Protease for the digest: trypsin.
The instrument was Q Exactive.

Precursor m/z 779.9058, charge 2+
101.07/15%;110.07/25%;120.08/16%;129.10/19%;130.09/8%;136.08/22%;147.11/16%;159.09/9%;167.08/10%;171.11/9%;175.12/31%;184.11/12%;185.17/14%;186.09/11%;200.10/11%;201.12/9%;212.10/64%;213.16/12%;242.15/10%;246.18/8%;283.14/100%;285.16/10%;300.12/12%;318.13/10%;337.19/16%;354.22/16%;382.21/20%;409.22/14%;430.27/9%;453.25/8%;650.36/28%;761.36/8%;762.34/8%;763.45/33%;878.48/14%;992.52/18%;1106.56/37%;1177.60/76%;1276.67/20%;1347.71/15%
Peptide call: PNAVANNDIGAIYAR, probability 0.99
Mods: none
Cleavages seen: 10 of 14
Order not shown by the fragments: P1-N2, G10-I12, Y13-A14
Peak labels:
101.07/15% <unknown>;110.07/25% <unknown>;120.08/16% <unknown>;129.10/19% <unknown>;130.09/8% <unknown>;136.08/22% <imm(Y)>;147.11/16% <unknown>;159.09/9% <unknown>;167.08/10% <unknown>;171.11/9% <int. AV>;175.12/31% <y1>;184.11/12% <a2>;185.17/14% <unknown>;186.09/11% <int. NA>;200.10/11% <unknown>;201.12/9% <unknown>;212.10/64% <b2>;213.16/12% <unknown>;242.15/10% <int. AVA>;246.18/8% <unknown>;283.14/100% <b3>;285.16/10% <int. NAV>;300.12/12% <unknown>;318.13/10% <unknown>;337.19/16% <unknown>;354.22/16% <unknown>;382.21/20% <b4>;409.22/14% <y3>;430.27/9% <unknown>;453.25/8% <b5>;650.36/28% <y6>;761.36/8% <unknown>;762.34/8% <unknown>;763.45/33% <y7>;878.48/14% <y8>;992.52/18% <y9>;1106.56/37% <y10>;1177.60/76% <y11>;1276.67/20% <y12>;1347.71/15% <y13>